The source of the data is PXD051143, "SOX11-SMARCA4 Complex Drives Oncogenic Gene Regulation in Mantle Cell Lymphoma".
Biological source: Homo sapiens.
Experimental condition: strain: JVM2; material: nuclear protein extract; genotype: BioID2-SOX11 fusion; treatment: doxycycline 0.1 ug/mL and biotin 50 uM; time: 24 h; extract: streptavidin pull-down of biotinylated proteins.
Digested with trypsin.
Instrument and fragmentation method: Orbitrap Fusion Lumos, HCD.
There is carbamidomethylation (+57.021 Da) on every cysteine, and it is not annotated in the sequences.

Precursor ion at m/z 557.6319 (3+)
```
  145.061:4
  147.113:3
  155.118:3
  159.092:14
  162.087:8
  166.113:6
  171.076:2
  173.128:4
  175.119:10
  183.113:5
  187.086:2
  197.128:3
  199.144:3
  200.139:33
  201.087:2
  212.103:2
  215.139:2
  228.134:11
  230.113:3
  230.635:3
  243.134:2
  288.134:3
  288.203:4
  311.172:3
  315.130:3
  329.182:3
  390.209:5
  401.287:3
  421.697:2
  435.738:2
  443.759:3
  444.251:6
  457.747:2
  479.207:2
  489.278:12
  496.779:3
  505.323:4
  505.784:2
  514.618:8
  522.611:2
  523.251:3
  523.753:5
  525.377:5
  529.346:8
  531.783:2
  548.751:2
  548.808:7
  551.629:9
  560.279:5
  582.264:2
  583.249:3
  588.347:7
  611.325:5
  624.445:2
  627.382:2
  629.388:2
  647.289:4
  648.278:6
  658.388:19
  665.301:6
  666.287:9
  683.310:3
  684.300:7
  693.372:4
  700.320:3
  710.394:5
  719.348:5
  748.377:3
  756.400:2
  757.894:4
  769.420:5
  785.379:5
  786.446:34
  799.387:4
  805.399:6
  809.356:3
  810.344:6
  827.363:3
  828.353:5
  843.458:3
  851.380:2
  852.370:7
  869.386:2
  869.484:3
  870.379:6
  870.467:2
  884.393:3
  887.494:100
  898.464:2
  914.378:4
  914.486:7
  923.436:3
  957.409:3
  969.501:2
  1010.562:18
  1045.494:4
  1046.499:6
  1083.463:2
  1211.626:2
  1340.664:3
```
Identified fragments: 175.119 y(1) +R, 166.113 y(2)^2+ +R, 230.635 y(3)^2+ +E, 443.759 y(7)^2+, 693.372 y(11)^2+, 514.618 y(12)^3+ +R, 785.379 b(6), 898.464 b(7) +L, 969.501 b(8) +A, 1211.626 b(10) +LE, 1340.664 b(11) +E, 756.400 y(6)-17, 869.484 y(7)-17, 870.467 a(7), 551.629 precursor-18^3+
Suggested sequence: ERLEQELALEERR, probability 90%
Mass error: -0.5 ppm | Backbone bonds with an ion: 8 of 12 | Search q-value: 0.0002 | Protein: SWI/SNF-related matrix-associated actin-dependent regulator of chromatin subfamily E member 1-related (HMG20B, Q9P0W2) | Organism: Homo sapiens | Residues the ladder does not order: L3-E6, L9-E10
Likely co-fragmented peptide: PGHLQEGFGCVVTNR (3+, m/z 557.61): 390.209 y(3), 489.278 y(4), 588.347 y(5), 719.348 b(7), 748.377 y(6), 805.399 y(7), 923.436 b(9), 1083.463 b(10)